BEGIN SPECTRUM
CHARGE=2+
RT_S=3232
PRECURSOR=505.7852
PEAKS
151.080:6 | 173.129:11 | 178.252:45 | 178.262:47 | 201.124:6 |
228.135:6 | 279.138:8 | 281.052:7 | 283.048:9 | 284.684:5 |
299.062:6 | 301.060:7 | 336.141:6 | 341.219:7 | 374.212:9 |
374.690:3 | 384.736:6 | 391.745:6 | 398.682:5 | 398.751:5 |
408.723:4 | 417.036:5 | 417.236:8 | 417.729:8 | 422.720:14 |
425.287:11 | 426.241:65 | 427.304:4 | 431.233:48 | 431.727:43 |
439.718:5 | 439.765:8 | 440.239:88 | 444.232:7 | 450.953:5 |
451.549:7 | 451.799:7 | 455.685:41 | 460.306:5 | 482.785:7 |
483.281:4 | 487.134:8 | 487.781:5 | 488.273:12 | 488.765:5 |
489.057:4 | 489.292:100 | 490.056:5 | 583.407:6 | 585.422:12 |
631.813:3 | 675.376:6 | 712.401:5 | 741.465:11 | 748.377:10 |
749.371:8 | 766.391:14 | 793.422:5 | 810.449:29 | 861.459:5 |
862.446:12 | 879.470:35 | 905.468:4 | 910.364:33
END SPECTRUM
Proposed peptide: SLSLHNNLL (confidence 90%)
Mods: none
Calculated monoisotopic mass: 1009.5556 Da
Error: +0.2 ppm
Intensity explained: 34%
Backbone bonds with an ion: 3 of 8
From protein: Leucine-rich repeat-containing protein 58 (LRRC58, Q96CX6)
Measured neutral mass: 1009.556 Da
Fragment annotation: y7 at 810.449, b2 at 201.124, b7 at 766.391, b8 at 879.470, b8++ at 440.239, y3-H2O at 341.219, y7-NH3 at 793.422, b7-H2O at 748.377, b7-H2O++ at 374.690, b8-H2O at 861.459, b8-NH3 at 862.446, b8-H2O++ at 431.233, b8-NH3++ at 431.727, a2 at 173.129
Apparently also in the isolation window: LLM(+15.99)TSLTES, 2+, precursor 505.76. Ions: y3 at 336.141, b3 at 374.212, b6 at 675.376, b8 at 905.468

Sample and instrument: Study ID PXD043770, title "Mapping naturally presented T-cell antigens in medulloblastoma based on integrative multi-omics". Derived from Homo sapiens. The sample: material: brain tumor tissue; clinical group: medulloblastoma; extract: HLA class I immunoprecipitation (W6/32). The peptides were analyzed without enzymatic digestion. Data were collected with CID fragmentation on Orbitrap Fusion Lumos.